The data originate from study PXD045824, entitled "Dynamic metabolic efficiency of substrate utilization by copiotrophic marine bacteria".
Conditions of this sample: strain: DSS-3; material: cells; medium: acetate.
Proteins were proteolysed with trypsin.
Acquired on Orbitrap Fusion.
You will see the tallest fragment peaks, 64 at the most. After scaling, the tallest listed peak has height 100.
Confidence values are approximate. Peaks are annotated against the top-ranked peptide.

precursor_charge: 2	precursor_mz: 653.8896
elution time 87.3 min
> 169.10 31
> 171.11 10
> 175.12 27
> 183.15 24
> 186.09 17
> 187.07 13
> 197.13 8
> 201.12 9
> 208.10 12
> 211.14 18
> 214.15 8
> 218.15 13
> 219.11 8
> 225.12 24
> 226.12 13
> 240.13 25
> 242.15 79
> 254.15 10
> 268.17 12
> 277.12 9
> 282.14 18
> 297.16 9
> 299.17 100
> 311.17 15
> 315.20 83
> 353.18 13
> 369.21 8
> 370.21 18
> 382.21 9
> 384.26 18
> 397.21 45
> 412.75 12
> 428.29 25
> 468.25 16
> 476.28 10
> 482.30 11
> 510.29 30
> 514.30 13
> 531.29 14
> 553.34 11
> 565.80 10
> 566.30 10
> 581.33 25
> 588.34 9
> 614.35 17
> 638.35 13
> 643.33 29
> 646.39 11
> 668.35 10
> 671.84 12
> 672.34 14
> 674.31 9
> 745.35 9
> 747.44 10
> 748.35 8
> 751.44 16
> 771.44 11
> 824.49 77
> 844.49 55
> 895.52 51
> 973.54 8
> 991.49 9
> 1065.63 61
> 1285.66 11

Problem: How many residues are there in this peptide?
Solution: 13 residues long.

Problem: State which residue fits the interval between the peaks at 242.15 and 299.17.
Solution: Spacing 57.02 -> glycine (G), residue mass 57.02.

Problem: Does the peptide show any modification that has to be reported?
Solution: No reportable modification.

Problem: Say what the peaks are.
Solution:
int(AP)	169.10
int(GI)	171.11
int(PL-CO)	183.15
int(QG)	186.09
int(GE)	187.07
y2-NH3	201.12
int(PL)	211.14
a2	214.15
y2	218.15
b2-NH3	225.12
b2	242.15
int(PLG)	268.17
b3-NH3	282.14
b3	299.17
y3	315.20
int(QGIA)	370.21
int(PLGE)	397.21
y8++	412.75
y4	428.29
int(PLGEI)	510.29
y12-H2O++	588.34
y6	614.35
y8	824.49
y9	895.52
y11	1065.63

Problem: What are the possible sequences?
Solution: IQGIAPLGEIPAK (confident, 99%)